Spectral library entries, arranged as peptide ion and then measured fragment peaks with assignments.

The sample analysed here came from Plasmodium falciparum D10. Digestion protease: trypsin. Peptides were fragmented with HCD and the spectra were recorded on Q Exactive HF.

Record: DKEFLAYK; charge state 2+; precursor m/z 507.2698
71.07/4
72.08/19
84.05/7 "immonium E-H2O"
84.08/53 "immonium K-NH3"
86.10/48 "immonium L/I"
88.04/4 "a1"
101.07/7
102.06/5 "immonium E"
110.07/6
116.07/14
120.08/36 "immonium F"
122.06/4
129.10/100 "y1-H2O"
130.05/4
130.09/26 "y1-NH3"
133.06/4
136.08/26 "immonium Y"
141.10/4
143.12/4
147.08/16
147.11/39 "y1"
157.13/4
164.11/6
175.12/8
177.10/6
184.11/5
187.14/4
195.11/4
199.18/5
201.12/3
207.11/5
209.09/13
214.12/14
219.93/9
219.96/10
222.12/6
226.12/12 "b2-H2O"
227.10/7 "b2-NH3"
240.14/8
244.13/36 "b2"
261.16/3
277.12/10
286.14/3
291.15/4
294.18/14
303.20/5
309.19/5
310.18/20 "y2"
331.09/8
332.20/4 "internal FLA"
355.16/4 "b3-H2O"
369.18/4
372.19/5 "internal EFL-H2O"
373.17/4 "b3"
381.21/11 "y3"
390.20/6 "internal EFL"
391.20/5
494.30/7 "y4"
511.29/3
637.31/6
641.37/8 "y5"
644.38/7
694.33/11
770.40/10 "y6"
Certainty: very high

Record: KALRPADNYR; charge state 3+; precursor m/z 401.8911
84.08/100 "immonium K-NH3"
86.10/47 "immonium L/I"
101.07/4
102.06/6
110.07/10
112.09/8 "immonium R-NH3"
113.07/2
115.09/7
116.07/3
120.08/3
122.06/2
129.10/36
130.05/3
130.09/6
136.08/11 "immonium Y"
147.11/8
148.06/5
155.08/2
155.12/3
157.13/11
158.09/5 "y1-NH3"
175.12/18 "y1"
176.60/2
185.13/4
220.10/12
229.64/2
230.08/8
239.10/3
253.17/11
270.19/4
272.17/2
275.21/5
279.11/16
280.12/35
283.14/4
284.13/2 "internal PAD"
295.10/2
311.13/3 "y5-NH3^2"
328.16/2
338.18/2 "y2"
341.23/7 "internal ALR"
357.22/3
368.18/2 "y6^2"
369.22/2
373.21/2
374.28/2
380.19/3
396.55/2
437.24/2
437.71/3 "y7-NH3^2"
446.23/2 "y7^2"
452.23/11 "y3"
458.27/11
472.24/2
486.27/25
502.77/10 "y8^2"
538.29/46 "y9^2"
543.28/5
567.25/2 "y4"
603.35/6
624.35/9
714.38/2
735.34/17 "y6"
738.39/4
Certainty: very high

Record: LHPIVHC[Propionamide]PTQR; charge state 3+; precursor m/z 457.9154
101.07/6 "immonium Q"
102.06/4
110.07/81 "immonium H"
112.09/4 "immonium R-NH3"
115.09/6
129.10/20
130.03/4
130.05/4
130.09/4
131.08/17
136.08/6
138.07/3
143.12/6
147.06/6
147.08/3
147.11/6
157.13/9
158.09/5 "y1-NH3"
166.06/42
173.13/3
175.12/17 "y1"
178.13/17
183.15/35
184.11/11
190.13/3
191.12/4
200.14/3
202.12/78
209.14/5
211.14/32
212.10/4
219.63/16
219.66/6
220.11/3
223.16/20 "a2"
229.15/100
230.11/46
234.12/34
235.12/3
237.13/10
244.13/4
251.15/51 "b2"
284.12/4
300.19/4
310.21/5 "internal PIV"
312.11/9
378.21/5
404.22/3 "y3"
406.69/12 "y6^2"
411.18/5 "internal VHC[Propionamide]"
419.27/3
447.27/6 "internal HPIV"
456.23/6 "y7^2"
484.25/5 "y4-NH3"
501.28/39 "y4"
561.29/6 "y9^2"
593.32/4
621.31/4 "y10-NH3^2"
658.30/3 "y5-NH3"
675.32/34 "y5"
716.43/6
812.38/25 "y6"
911.45/17 "y7"
1024.53/3 "y8"
Certainty: high